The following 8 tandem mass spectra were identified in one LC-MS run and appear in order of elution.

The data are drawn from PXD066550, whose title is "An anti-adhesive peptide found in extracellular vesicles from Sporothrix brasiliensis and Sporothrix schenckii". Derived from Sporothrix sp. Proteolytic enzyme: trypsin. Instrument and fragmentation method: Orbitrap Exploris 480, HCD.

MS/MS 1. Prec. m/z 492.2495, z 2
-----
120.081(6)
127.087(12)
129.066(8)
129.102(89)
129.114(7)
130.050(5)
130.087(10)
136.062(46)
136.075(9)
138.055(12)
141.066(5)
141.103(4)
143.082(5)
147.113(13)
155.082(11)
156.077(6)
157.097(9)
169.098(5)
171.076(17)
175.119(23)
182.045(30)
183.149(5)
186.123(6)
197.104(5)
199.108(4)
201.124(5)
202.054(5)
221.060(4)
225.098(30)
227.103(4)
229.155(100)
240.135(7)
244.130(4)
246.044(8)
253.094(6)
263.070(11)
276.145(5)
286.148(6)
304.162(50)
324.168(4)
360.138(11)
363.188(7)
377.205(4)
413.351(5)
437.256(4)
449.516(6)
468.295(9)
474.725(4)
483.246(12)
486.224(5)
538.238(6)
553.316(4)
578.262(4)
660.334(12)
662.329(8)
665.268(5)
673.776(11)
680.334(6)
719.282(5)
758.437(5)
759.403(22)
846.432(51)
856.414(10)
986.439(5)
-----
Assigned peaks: 129.114 (Imm-R); 175.119 (y1); 197.104 (a2); 225.098 (b2); 286.148 (y2-H2O); 304.162 (y2); 324.168 (b3); 437.256 (b4); 483.246 (precursor-H2O(2+)); 486.224 (int(LQDE)); 660.334 (y5); 662.329 (b6-H2O); 680.334 (b6); 759.403 (y6); 846.432 (y7)
ID: HSVLQDER, 99%
Mods: none

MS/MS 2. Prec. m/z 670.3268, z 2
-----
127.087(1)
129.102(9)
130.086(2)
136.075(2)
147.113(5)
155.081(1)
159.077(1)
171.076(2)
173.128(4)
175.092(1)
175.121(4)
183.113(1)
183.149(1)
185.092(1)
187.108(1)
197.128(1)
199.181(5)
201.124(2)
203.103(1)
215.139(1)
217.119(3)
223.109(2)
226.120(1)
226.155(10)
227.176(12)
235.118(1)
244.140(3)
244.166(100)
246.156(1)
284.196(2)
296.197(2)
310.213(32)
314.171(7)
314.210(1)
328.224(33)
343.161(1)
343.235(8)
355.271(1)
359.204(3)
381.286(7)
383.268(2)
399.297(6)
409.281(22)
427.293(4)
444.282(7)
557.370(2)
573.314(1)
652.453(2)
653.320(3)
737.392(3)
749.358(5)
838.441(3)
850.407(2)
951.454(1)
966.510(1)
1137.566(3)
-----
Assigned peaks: 136.075 (Imm-Y); 175.092 (a2); 175.121 (y1); 737.392 (y6); 838.441 (y7); 966.510 (y8); 1137.566 (y10)
ID: MAGNQTSAQYLR, 90%
Mods: none

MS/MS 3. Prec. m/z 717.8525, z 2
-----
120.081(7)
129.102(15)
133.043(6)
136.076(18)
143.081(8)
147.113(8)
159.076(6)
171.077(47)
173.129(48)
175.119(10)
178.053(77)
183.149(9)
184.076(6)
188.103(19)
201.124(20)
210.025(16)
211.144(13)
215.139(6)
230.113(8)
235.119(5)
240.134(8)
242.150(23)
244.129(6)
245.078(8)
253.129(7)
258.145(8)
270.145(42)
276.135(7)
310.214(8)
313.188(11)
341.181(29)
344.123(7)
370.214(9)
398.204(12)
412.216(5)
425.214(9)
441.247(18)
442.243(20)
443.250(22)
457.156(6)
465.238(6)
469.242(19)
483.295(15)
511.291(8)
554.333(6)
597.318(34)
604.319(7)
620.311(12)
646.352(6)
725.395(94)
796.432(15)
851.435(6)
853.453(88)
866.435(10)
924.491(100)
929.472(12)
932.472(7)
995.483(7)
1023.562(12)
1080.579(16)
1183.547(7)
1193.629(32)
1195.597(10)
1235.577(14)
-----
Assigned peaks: 129.102 (y1-H2O); 136.076 (Imm-Y); 147.113 (y1); 173.129 (a2); 201.124 (b2); 240.134 (b3-H2O); 258.145 (b3); 851.435 (y7); 995.483 (b9-H2O)
ID: SLGYYTSQIM(ox)QK, 90%
Mods: oxidation on M10

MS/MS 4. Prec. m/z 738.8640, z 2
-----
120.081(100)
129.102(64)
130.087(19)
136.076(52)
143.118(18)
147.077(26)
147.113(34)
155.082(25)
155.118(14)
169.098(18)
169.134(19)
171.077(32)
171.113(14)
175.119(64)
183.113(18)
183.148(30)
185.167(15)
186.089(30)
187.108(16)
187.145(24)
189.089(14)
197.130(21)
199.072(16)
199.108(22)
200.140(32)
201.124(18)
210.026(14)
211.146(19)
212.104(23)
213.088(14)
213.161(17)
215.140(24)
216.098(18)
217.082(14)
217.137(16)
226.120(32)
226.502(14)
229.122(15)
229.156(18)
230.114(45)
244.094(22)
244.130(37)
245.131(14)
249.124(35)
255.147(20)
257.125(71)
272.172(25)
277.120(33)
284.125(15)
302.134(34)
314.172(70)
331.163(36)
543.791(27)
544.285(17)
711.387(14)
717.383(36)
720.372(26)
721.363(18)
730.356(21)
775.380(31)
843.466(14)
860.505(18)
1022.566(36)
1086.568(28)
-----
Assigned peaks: 120.081 (Imm-F); 175.119 (y1); 249.124 (a2); 255.147 (y2-NH3); 272.172 (y2); 277.120 (b2); 543.791 (y9(2+)); 730.356 (precursor-NH3(2+)); 775.380 (y6); 1022.566 (y9-CH4SO); 1086.568 (y9)
ID: FENPTIM(ox)DQLPR, 90%
Mods: oxidation on M7

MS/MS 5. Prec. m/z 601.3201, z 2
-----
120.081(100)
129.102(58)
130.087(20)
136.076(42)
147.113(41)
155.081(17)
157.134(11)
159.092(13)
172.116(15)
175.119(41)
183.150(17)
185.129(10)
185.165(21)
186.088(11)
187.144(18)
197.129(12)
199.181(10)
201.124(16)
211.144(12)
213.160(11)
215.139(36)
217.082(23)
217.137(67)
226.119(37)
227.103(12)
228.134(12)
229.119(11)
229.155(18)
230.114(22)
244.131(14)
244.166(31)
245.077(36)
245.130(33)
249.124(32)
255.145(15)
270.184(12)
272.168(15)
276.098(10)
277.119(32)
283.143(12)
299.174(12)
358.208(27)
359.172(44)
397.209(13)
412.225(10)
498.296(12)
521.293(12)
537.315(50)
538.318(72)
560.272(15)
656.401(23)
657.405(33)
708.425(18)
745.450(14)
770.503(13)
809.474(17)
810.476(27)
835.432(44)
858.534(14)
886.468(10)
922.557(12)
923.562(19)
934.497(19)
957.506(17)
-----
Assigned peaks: 129.102 (y1-H2O); 130.087 (y1-NH3); 136.076 (Imm-Y); 147.113 (y1); 217.137 (a2); 245.130 (b2); 397.209 (y3); 560.272 (y4); 886.468 (y7); 957.506 (y8)
ID: MLANLVYSYK, 99%
Mods: none

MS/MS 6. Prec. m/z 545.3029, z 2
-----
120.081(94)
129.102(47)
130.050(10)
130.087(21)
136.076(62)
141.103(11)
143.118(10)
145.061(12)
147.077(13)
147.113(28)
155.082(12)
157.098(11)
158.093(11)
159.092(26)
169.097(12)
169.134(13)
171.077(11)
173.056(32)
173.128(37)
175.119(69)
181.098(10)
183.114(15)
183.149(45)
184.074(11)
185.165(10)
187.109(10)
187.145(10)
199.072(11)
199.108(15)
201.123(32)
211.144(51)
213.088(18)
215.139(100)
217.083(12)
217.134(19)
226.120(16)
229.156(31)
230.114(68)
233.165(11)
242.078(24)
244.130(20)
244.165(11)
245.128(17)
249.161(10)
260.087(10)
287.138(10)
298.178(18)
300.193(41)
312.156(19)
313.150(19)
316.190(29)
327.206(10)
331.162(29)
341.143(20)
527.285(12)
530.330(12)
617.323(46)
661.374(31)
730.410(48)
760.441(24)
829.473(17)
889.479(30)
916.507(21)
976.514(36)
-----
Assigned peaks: 158.093 (y1-NH3); 173.128 (a2); 175.119 (y1); 183.114 (b2-H2O); 201.123 (b2); 312.156 (b3-H2O); 530.330 (y4); 661.374 (y5); 760.441 (y6); 889.479 (y7); 976.514 (y8)
ID: ISEVMELLR, 99%
Mods: none

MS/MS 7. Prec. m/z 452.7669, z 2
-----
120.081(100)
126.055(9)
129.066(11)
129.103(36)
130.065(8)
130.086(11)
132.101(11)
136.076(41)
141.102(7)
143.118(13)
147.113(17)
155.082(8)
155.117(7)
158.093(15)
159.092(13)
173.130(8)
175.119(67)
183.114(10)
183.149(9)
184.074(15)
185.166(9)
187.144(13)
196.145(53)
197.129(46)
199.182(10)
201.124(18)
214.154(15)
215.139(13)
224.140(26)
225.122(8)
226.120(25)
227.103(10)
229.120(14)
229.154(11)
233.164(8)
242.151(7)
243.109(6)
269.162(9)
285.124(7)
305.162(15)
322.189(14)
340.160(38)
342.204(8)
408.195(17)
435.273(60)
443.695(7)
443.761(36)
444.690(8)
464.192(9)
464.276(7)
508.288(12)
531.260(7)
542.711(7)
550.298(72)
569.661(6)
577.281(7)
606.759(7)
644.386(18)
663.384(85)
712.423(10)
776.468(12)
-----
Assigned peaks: 120.081 (Imm-F); 158.093 (y1-NH3); 175.119 (y1); 201.124 (int(LD-CO)); 214.154 (a2); 224.140 (b2-H2O); 225.122 (b2-NH3); 229.120 (int(LD)); 242.151 (b2); 305.162 (y2-NH3); 322.189 (y2); 342.204 (int(LLD)); 435.273 (y3); 443.761 (precursor-H2O(2+)); 550.298 (y4); 663.384 (y5); 776.468 (y6)
ID: QLLDLFR, 99%
Mods: none

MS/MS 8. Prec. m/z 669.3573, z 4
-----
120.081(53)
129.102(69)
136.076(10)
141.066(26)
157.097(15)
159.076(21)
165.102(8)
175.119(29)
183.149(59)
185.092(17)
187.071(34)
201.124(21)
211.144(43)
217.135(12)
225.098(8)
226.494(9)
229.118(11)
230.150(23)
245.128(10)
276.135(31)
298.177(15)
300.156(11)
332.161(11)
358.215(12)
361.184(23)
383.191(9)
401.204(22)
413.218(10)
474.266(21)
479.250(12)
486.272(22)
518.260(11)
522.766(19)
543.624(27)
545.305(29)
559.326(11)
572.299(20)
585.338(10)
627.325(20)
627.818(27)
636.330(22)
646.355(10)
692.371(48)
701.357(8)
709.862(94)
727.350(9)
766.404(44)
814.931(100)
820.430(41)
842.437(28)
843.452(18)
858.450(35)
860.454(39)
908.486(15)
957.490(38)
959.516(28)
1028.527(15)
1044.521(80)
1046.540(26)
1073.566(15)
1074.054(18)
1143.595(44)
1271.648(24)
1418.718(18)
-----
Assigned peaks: 120.081 (Imm-F); 157.097 (int(SP-CO)); 159.076 (a2); 175.119 (y1); 183.149 (int(PL-CO)); 185.092 (int(SP)); 187.071 (b2); 201.124 (int(DL-CO)); 211.144 (int(PL)); 217.135 (int(PF-CO)); 225.098 (int(SH)); 229.118 (int(DL)); 230.150 (int(TK)); 245.128 (int(PF)); 276.135 (int(FQ)); 298.177 (int(SPL)); 300.156 (b3); 332.161 (int(PFS)); 358.215 (int(PLF)); 361.184 (y3); 383.191 (b4-H2O); 401.204 (b4); 474.266 (y4); 479.250 (y8(2+)); 486.272 (int(PLFQ)); 518.260 (int(PFSVS)); 522.766 (y9(2+)); 543.624 (y14(3+)); 545.305 (y5); 572.299 (b11(2+)); 585.338 (int(PLFQV)); 627.325 (y11-H2O(2+)); 627.818 (y11-NH3(2+)); 636.330 (y11(2+)); 692.371 (y6); 701.357 (y12-NH3(2+)); 709.862 (y12(2+)); 766.404 (b14(2+)); 814.931 (y14(2+)); 820.430 (y7); 842.437 (b8-H2O); 858.450 (y15(2+)); 860.454 (b8); 957.490 (y8); 959.516 (b9); 1028.527 (b10-H2O); 1044.521 (y9); 1046.540 (b10); 1073.566 (y19(2+)); 1143.595 (b11); 1271.648 (y11); 1418.718 (y12)
ID: ADLTKPFSVSPLFQVSHQFALGER, 99%
Mods: none